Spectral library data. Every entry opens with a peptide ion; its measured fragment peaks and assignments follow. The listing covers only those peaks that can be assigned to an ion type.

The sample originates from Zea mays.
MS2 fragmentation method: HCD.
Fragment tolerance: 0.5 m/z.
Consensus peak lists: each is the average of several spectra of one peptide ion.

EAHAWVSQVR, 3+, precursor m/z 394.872
158.15(167) <y1-NH3>
159.16(236) <imm W>
175.15(388) <y1>
257.22(146) <y2-NH3>
274.25(238) <y2>
289.21(70) <b5-H2O²⁺>
320.15(517) <b3-H2O>
338.20(223) <b3>
385.32(225) <y3-NH3>
391.23(447) <b7²⁺ or b4-H2O>
402.34(253) <y3>
409.26(221) <b4>
471.40(74) <y4-H2O>
472.34(130) <y4-NH3>
489.38(999) <y4>
490.34(164) <y4 isotope>
577.34(104) <b5-H2O>
588.44(91) <y5>
595.34(83) <b5>
Estimated probability: 0.99

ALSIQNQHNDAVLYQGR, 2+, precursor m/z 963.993
157.11(177) <y1-H2O or a2>
175.08(274) <y1>
232.19(204) <y2>
272.11(283) <b3>
360.29(494) <y3>
523.37(495) <y4>
586.92(160) <y10²⁺>
636.47(538) <y5>
708.09(210) <y12²⁺>
735.49(256) <y6>
772.09(168) <y13²⁺>
806.63(642) <y7>
807.61(162) <y7 isotope>
828.77(213) <y14²⁺>
872.16(414) <y15²⁺>
921.59(414) <y8>
1035.61(812) <y9>
1036.58(204) <y9 isotope>
1172.65(999) <y10>
1173.68(187) <y10 isotope>
1192.72(194) <b11>
1283.75(246) <y11-NH3>
1291.64(180) <b12>
1300.73(257) <y11>
1414.77(328) <y12>
1415.87(235) <y12 isotope>
Estimated probability: 0.99